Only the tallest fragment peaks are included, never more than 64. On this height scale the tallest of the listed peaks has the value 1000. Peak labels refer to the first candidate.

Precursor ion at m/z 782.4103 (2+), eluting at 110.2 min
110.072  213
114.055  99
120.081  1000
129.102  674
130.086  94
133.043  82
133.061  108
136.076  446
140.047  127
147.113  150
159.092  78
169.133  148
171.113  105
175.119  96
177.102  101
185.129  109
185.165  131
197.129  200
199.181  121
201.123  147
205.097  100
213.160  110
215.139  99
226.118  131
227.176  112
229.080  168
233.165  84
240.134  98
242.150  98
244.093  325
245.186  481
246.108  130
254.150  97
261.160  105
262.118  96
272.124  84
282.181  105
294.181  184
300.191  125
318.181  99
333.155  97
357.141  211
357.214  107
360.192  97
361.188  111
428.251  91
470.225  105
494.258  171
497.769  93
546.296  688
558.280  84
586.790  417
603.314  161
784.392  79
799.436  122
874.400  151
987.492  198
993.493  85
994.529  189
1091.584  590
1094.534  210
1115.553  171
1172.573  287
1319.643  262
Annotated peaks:
* 120.081 = F immonium
* 133.043 = C(cam) immonium
* 227.176 = y2-H2O
* 245.186 = y2
* 318.181 = internal-GFL
* 333.155 = internal-QGF
* 428.251 = b4
* 558.280 = b10++
* 586.790 = b11++
* 987.492 = b9
* 1115.553 = b10
* 1172.573 = b11
* 1319.643 = b12
Interpretation: KLADQC(+57.02)TGLQGFLI
Probability correct: 85%
Other contenders: something unlisted, probability 15%
Mods: carbamidomethylation on C6; Formula: C69H114N18O21S; Calculated mass: 1562.8127 Da; Explained intensity: 29%; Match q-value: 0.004; Termini: one end was not made by the enzyme; Order not shown by the fragments: K1-D4, Q5-L9

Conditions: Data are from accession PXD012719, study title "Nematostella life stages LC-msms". organism=Nematostella vectensis. Digestion protease: trypsin. Measured on Q Exactive (HCD).